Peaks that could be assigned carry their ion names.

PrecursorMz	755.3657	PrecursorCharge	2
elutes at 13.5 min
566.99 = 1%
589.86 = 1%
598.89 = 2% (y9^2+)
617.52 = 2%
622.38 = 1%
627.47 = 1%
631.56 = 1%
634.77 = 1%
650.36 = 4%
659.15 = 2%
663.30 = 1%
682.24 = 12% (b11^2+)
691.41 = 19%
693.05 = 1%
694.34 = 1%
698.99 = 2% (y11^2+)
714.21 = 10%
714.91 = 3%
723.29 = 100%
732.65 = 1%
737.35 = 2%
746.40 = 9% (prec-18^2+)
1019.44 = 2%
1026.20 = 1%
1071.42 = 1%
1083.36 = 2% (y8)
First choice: IAELGM[Oxidation]M[Oxidation]HRYEK
Probability: 0.99
Chemical formula: C64H104N18O20S2; Precursor mass error: +3.5 ppm; Backbone bonds with an ion: 4 of 11; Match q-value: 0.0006; From protein: Threonine--tRNA ligase (thrS, A0A2T5IQX5); Taxon: Trichococcus patagoniensis; Precursor neutral mass: 1508.717 Da

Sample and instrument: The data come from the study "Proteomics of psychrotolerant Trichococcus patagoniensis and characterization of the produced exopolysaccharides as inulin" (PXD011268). This one is from Trichococcus patagoniensis. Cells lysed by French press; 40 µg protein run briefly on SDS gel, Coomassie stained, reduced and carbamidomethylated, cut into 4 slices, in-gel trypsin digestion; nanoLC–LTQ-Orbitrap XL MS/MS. Sample details: strain: DSM 18806T; material: cells; treatment: growth at 30 °C; extract: French press lysate, in-gel tryptic digest; fraction: gel slice a. Enzymatic digestion was performed using trypsin. Note that fragmentation was by CID. Expect fragment mass errors of up to 0.5 m/z.